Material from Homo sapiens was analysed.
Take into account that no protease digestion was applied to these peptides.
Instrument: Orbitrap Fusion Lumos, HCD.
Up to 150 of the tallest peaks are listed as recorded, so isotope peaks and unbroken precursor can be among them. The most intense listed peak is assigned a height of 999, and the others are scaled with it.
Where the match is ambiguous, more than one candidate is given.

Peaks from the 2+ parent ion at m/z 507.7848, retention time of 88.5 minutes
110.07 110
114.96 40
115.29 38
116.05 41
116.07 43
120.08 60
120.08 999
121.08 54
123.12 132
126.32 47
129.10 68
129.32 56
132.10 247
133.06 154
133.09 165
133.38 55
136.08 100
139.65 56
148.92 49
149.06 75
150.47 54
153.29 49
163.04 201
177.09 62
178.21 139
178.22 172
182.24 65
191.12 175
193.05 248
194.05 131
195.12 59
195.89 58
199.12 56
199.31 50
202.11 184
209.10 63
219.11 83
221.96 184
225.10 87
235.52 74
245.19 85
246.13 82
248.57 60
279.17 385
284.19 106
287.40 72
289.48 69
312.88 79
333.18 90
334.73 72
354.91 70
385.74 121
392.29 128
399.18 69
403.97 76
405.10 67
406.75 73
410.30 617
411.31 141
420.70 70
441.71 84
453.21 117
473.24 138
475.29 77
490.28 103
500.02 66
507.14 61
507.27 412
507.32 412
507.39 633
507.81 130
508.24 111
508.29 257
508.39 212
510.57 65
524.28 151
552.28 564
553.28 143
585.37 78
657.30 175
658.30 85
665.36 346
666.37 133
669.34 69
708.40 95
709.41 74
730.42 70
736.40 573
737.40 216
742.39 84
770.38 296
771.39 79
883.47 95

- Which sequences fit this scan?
  HSLDVIAFL
Estimated probability: 99%

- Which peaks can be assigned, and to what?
  110.07 -> imm H, 120.08 -> imm F, 121.08 -> imm F+i, 132.10 -> y1, 225.10 -> b2, 279.17 -> y2, 333.18 -> b6(2+), 453.21 -> b4, 524.28 -> a5, 552.28 -> b5, 553.28 -> b5+i, 665.36 -> b6, 666.37 -> b6+i, 708.40 -> a7, 709.41 -> a7+i, 736.40 -> b7, 737.40 -> b7+i, 883.47 -> b8

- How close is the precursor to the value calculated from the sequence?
  theoretical_mz=507.7846; error=+0.5 ppm.